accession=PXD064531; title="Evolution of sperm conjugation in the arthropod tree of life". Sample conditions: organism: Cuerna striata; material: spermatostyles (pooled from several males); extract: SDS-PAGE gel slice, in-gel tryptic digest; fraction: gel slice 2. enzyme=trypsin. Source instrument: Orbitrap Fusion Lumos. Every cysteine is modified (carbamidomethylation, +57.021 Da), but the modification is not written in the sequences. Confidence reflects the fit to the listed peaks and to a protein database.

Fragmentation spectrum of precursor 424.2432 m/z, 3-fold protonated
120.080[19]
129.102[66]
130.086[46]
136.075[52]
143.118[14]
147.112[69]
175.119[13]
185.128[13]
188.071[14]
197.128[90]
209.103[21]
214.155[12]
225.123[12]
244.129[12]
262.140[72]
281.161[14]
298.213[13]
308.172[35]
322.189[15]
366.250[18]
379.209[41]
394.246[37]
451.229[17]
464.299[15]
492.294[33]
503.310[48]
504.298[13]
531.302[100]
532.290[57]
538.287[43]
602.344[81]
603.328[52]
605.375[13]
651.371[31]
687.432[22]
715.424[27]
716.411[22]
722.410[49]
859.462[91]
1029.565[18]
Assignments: y(1) +K 147.112, y(2) +D 262.140, y(4) +IY 538.287, y(5) +I 651.371, y(6) +A 722.410, y(7) +H 859.462, y(9) +GL 1029.565, y(1)-H2O 129.102, y(1)-NH3 130.086, y(2)-H2O 244.129, b(2)-NH3 225.123, b(3)-H2O 281.161, b(4)-H2O 394.246, b(5)-H2O 531.302, b(5)-NH3 532.290, b(6)-H2O 602.344, b(6)-NH3 603.328, b(7)-H2O 715.424, b(7)-NH3 716.411, a(2) 214.155, int(AI) 185.128, int(HA) 209.103, int(AII) 298.213, int(GLH) 308.172, int(LHA) 322.189, int(GLHA) 379.209, imm. Y 136.075
Peptide matches:
- QLGLHAIIYDK: 99%
Theoretical neutral mass: 1269.7081 Da
Precursor mass error: -0.3 ppm
Share of listed intensity explained: 77%
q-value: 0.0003
Neutral mass: 1269.708 Da